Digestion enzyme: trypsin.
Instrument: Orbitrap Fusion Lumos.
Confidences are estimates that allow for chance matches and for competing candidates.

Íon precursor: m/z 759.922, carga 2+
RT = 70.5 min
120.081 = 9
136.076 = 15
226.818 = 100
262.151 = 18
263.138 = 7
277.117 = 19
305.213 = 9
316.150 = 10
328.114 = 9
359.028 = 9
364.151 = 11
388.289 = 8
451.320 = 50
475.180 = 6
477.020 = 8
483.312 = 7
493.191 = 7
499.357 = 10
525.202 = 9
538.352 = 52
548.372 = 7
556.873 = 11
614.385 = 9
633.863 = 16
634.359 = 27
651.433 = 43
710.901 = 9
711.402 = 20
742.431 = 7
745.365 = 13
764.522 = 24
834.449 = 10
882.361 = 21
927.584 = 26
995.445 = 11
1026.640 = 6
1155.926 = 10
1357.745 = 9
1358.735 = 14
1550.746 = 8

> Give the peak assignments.
immonium F: 120.081
immonium Y: 136.076
b2: 277.117
intact tag: 305.213
int(SEV): 316.150
b3: 364.151
y1: 451.320
b4-H2O: 475.180
b4: 493.191
y2: 538.352
y3: 651.433
y4: 764.522
y5: 927.584
y6: 1026.640

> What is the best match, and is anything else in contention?
1. FESEVYILSK(+304.21) | 0.99

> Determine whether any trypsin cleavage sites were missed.
No missed sites.

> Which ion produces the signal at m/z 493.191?
The ion observed at m/z 493.191 is b4. It represents the first 4 residues (FESE), charge 1+.

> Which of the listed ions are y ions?
y1, y2, y3, y4, y5 and y6.